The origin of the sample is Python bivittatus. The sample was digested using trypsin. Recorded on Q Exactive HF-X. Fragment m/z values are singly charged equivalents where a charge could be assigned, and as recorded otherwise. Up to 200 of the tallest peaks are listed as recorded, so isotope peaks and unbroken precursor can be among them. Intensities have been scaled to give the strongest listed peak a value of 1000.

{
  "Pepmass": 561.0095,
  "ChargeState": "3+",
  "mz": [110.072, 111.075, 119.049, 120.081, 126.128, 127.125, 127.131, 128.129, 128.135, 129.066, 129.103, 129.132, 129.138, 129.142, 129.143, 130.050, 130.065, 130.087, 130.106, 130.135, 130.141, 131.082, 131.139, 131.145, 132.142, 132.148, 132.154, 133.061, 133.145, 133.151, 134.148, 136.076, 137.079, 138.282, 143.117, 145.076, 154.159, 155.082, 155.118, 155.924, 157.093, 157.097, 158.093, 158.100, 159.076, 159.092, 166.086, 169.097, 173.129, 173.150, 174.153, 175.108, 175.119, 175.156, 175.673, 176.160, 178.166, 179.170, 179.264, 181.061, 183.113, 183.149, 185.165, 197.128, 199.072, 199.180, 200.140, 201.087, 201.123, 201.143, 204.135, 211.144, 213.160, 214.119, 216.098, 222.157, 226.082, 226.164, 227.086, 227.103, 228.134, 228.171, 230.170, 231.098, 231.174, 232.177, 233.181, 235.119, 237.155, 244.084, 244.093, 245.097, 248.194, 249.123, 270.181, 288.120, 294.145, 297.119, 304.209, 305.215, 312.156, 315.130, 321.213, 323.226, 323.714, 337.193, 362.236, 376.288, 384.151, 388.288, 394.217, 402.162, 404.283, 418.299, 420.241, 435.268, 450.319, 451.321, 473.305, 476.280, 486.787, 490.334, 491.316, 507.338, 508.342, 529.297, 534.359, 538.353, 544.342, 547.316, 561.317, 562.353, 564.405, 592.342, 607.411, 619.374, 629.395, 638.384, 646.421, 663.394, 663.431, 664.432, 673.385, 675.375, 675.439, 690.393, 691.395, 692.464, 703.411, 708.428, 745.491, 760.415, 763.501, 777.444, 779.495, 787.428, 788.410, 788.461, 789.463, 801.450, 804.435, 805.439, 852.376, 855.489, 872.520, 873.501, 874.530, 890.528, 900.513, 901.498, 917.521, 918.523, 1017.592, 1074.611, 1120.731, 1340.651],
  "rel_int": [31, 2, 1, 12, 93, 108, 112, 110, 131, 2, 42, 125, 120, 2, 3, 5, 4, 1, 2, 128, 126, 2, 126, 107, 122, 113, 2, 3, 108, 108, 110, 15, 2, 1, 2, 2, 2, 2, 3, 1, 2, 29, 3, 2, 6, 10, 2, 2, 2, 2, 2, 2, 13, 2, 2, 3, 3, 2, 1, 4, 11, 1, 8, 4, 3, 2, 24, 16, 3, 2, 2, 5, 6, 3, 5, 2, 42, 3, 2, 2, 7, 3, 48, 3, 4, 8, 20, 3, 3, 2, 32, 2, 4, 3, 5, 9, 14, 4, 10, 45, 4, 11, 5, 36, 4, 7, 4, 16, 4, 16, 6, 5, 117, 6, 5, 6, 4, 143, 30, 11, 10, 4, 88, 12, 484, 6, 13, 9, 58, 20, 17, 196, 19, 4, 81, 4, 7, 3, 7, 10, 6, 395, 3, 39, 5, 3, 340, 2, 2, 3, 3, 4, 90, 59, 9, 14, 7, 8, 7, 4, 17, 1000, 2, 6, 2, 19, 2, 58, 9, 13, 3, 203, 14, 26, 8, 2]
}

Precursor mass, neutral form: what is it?
Take the m/z, subtract 1.00728, multiply what remains by 3, and you get 1680.007 Da.

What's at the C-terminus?
That is lysine (K).

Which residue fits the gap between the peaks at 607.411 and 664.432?
Delta = 57.021; match: glycine (G) (residue mass 57.021).

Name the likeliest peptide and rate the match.
[TMTpro]-VSAENIVGVGK[TMTpro]
Reliability: confident, 99%

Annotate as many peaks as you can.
{"805.439": "b5", "508.342": "y2", "664.432": "y4", "691.395": "b4", "918.523": "b6", "451.321": "y1", "128.135": "reporter ion", "130.135": "reporter ion", "130.141": "reporter ion", "131.139": "reporter ion", "129.132": "reporter ion", "132.142": "reporter ion", "129.138": "reporter ion", "404.283": "b1", "132.148": "reporter ion", "127.131": "reporter ion", "128.129": "reporter ion", "134.148": "reporter ion", "133.151": "reporter ion", "127.125": "reporter ion", "133.145": "reporter ion", "131.145": "reporter ion", "126.128": "reporter ion", "763.501": "y5", "491.316": "b2", "607.411": "y3", "777.444": "a5", "890.528": "a6", "544.342": "b3-H2O", "305.215": "whole tag", "129.103": "int(VG-CO)", "226.082": "int(EN-H2O)", "244.093": "int(EN)", "473.305": "b2-H2O", "157.097": "int(VG)", "1074.611": "b8", "200.140": "int(NI-CO)", "201.087": "int(AE)", "376.288": "a1", "787.428": "b5-H2O", "1017.592": "b7", "534.359": "a3", "901.498": "b6-NH3", "315.130": "int(AEN)", "304.209": "y3++", "900.513": "b6-H2O", "288.120": "int(SAE)", "185.165": "int(IV-CO)", "646.421": "y4-H2O", "788.410": "b5-NH3", "228.134": "int(NI)", "213.160": "int(IV)", "159.076": "int(SA)", "402.162": "int(SAEN)", "270.181": "int(IVG)", "216.098": "int(EN-CO)", "297.119": "int(AEN-H2O)", "490.334": "y2-H2O", "673.385": "b4-H2O", "226.164": "y1++", "214.119": "int(GVG)", "129.143": "reporter ion", "227.086": "int(EN-H2O) iso1", "129.142": "reporter ion", "132.154": "reporter ion", "131.082": "int(SA-CO)", "245.097": "int(EN) iso1", "201.143": "int(NI-CO) iso1", "158.100": "int(VG) iso1"}

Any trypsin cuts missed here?
None were missed.